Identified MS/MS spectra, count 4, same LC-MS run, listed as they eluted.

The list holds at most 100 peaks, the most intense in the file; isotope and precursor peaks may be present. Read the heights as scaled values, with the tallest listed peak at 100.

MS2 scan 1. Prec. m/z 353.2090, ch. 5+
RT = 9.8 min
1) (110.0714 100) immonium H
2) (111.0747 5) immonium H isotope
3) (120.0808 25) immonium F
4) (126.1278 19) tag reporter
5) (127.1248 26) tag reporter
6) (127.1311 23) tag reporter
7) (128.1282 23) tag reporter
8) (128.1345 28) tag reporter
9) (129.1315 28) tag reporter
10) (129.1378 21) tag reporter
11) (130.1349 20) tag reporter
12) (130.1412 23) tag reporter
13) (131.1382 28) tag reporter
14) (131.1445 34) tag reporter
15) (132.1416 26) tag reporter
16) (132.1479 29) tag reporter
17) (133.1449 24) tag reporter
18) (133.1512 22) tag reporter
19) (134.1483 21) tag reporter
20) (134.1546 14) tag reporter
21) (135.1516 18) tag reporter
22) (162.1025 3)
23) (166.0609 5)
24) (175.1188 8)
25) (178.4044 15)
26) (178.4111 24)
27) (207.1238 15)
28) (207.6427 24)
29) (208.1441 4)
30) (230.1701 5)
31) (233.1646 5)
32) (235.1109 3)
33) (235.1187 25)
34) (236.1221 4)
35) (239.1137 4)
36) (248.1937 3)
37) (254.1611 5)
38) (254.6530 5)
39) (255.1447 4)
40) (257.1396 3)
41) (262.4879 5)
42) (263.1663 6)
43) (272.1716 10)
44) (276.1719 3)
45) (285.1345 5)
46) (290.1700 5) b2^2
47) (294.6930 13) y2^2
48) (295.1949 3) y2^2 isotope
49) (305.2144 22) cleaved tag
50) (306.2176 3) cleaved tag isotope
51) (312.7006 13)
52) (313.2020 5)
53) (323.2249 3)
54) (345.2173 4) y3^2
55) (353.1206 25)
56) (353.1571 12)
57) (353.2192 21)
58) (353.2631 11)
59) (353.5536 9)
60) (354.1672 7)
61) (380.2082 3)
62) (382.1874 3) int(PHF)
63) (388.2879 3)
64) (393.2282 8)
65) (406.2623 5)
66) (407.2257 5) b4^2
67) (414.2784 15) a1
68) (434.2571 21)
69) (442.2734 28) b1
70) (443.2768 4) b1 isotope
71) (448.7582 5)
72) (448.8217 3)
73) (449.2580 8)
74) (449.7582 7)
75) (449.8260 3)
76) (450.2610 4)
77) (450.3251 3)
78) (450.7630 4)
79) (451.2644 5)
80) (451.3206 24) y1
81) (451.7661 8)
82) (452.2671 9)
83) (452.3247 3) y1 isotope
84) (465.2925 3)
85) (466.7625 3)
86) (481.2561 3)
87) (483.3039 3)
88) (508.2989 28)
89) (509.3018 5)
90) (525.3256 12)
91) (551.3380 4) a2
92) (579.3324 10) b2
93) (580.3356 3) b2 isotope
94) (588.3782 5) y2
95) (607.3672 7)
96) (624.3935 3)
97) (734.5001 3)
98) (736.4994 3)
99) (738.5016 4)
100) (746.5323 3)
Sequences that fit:
* (tmtpro)-HHPHFLTHK(tmtpro) (0.99)

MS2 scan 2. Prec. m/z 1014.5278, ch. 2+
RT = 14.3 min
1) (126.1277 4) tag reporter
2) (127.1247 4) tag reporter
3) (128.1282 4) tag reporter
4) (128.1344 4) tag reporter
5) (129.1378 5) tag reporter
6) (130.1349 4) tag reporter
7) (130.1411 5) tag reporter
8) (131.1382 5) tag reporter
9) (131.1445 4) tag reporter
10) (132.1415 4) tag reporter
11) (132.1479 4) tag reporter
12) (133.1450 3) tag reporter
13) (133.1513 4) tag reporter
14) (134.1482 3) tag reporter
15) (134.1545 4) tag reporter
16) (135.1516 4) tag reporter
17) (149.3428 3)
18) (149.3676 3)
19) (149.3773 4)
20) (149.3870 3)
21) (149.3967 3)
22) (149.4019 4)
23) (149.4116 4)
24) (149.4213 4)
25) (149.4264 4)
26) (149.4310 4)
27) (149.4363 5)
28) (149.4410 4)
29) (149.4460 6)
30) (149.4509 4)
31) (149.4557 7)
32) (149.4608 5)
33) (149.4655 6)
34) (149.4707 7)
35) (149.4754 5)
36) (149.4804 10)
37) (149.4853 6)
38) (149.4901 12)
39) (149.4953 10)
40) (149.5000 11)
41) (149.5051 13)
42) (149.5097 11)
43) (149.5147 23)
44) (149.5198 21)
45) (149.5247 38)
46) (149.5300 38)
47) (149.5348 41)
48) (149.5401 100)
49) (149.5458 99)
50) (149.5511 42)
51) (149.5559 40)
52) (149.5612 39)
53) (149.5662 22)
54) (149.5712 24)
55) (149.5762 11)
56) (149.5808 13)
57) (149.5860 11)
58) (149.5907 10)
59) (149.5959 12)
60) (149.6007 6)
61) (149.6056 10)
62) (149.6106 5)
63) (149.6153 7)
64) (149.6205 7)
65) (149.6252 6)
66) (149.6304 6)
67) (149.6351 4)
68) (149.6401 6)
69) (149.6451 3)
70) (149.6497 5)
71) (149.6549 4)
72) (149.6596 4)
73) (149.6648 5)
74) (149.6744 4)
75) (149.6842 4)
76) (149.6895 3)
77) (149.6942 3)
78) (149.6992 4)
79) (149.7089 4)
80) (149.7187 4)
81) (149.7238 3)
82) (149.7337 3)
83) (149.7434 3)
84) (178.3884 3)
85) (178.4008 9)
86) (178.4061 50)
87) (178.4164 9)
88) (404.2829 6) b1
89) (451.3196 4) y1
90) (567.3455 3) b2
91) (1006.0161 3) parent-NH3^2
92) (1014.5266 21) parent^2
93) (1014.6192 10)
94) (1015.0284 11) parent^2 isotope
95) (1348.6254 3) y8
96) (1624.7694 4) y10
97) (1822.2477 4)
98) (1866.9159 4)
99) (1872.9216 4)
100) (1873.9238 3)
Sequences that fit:
* (tmtpro)-VYLC(cam)NQDENHK(tmtpro) (0.90)

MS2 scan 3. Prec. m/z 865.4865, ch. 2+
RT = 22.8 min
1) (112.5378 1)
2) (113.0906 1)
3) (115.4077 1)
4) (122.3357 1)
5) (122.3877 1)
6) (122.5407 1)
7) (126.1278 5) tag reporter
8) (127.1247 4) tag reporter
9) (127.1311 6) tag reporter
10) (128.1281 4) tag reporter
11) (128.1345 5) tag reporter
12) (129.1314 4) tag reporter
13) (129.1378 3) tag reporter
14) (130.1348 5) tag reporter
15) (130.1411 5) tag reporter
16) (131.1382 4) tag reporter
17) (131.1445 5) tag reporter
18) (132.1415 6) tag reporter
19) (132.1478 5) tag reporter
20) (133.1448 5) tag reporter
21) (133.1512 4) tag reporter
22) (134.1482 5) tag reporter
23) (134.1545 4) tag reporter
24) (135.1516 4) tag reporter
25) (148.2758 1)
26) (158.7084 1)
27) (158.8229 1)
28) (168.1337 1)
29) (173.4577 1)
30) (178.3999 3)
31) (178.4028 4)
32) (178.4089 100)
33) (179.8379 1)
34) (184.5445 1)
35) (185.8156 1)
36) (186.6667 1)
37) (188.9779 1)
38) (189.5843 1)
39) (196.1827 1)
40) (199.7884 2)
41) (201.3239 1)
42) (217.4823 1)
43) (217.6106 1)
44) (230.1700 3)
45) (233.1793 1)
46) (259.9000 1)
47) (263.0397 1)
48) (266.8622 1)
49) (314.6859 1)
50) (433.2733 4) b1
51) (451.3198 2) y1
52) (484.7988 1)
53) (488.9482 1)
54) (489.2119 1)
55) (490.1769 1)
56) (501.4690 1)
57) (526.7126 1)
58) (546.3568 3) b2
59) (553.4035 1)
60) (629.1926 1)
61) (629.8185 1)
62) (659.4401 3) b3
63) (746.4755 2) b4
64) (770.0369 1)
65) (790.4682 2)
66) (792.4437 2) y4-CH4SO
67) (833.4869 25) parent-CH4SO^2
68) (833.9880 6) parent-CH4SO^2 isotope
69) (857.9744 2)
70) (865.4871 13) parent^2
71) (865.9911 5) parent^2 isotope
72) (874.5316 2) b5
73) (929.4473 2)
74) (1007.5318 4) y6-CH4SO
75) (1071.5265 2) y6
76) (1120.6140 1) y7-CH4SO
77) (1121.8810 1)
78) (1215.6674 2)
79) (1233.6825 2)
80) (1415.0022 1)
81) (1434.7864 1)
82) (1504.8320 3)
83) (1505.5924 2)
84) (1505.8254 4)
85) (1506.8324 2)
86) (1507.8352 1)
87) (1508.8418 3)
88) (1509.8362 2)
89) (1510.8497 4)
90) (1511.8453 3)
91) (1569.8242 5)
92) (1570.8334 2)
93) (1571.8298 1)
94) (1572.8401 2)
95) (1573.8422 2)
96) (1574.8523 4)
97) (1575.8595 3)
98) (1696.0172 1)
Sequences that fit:
* (tmtpro)-QLLSQM(ox)EEK(tmtpro) (0.90)

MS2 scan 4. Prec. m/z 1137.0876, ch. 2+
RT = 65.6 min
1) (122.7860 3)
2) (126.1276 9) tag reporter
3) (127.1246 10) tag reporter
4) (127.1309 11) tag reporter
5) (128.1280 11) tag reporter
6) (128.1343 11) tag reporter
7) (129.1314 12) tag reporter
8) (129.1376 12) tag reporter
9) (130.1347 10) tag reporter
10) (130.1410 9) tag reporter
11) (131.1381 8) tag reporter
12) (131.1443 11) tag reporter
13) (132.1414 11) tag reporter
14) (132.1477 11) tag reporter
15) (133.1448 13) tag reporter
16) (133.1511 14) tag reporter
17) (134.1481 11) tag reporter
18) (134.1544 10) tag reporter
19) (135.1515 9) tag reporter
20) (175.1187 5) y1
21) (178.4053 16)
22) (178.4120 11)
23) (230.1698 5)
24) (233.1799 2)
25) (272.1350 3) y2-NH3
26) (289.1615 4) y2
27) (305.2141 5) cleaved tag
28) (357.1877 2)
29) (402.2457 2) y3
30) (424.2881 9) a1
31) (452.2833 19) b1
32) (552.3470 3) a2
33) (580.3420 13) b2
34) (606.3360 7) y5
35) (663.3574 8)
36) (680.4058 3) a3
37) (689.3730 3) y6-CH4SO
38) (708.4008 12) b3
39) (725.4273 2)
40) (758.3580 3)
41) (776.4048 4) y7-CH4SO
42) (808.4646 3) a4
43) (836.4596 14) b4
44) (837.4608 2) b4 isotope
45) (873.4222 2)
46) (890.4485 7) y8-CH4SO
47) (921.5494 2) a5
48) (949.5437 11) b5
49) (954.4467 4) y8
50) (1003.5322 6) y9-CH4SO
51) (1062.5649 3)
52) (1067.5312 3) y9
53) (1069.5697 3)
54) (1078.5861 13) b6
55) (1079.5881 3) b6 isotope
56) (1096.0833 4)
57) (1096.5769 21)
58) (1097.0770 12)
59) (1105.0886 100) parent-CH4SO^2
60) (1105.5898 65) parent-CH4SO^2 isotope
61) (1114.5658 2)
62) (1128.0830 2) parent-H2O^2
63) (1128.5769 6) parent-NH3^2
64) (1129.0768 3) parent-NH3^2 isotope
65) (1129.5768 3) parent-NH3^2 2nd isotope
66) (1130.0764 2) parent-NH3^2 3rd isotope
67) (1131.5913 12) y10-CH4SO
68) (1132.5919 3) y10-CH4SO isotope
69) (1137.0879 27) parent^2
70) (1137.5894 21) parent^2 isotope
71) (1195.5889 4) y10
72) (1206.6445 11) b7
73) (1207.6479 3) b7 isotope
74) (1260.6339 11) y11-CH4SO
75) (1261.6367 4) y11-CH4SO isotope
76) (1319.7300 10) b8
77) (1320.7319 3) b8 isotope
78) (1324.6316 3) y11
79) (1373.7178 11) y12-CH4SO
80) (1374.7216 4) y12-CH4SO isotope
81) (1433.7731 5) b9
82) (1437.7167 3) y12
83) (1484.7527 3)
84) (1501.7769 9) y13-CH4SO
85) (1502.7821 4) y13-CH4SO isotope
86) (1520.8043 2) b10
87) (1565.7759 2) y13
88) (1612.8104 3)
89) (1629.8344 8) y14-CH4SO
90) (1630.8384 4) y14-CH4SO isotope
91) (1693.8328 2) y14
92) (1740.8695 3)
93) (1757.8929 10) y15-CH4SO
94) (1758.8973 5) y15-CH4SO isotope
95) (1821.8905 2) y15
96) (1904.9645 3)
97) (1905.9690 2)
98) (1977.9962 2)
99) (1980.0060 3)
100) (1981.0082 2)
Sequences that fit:
* (tmtpro)-FQQQLEQLNSM(ox)GFINR (0.99)

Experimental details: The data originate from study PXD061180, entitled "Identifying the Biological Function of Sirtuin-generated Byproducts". The sample was sourced from Homo sapiens. Recorded for this sample: strain: HCT116; material: cell lysate; extract: soluble fraction after 48-58 °C heat gradient; multiplexed treatments: water control, O-acetyl-ADP-ribose, ADP-ribose, nicotinamide, NAD, AMP (1 mM each). Digestion: trypsin. Which instrument and fragmentation? Orbitrap Fusion Lumos and HCD.